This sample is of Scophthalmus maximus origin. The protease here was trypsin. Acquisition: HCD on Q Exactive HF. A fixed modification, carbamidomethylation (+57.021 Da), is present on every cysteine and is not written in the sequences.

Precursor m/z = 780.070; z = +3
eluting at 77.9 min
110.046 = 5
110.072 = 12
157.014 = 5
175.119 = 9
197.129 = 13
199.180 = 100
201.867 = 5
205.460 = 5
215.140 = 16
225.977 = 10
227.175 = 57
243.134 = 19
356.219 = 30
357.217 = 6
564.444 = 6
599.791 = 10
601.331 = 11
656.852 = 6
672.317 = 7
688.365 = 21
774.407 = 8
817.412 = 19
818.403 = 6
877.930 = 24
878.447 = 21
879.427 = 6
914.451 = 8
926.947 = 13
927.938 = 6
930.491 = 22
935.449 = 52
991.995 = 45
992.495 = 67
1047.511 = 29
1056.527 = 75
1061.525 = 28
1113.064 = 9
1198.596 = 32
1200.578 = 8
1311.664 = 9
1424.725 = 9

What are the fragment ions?
y1 +R: 175.12
y5: 601.33
y6 +S: 688.37
y7 +E: 817.41
y8 +L: 930.49
y9 +M: 1061.53
y10 +H: 1198.60
y10(2+): 599.79
y11 +L: 1311.66
y15(2+): 877.93
y16(2+) +D: 935.45
y17(2+) +I: 992.00
y18(2+) +E: 1056.53
y19(2+) +L: 1113.06
b2 +LL: 227.18
b3 +E: 356.22
b8: 914.45
y16-NH3(2+): 926.95
y18-H2O(2+): 1047.51
a2: 199.18
precursor-NH3(3+): 774.41
internal LE-CO: 215.14
internal LE: 243.13
immonium H: 110.07
y17(2+) 13C: 992.50

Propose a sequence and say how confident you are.
LLEIDNSELLHMLESPESLR - 0.99

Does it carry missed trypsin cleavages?
Count: 0.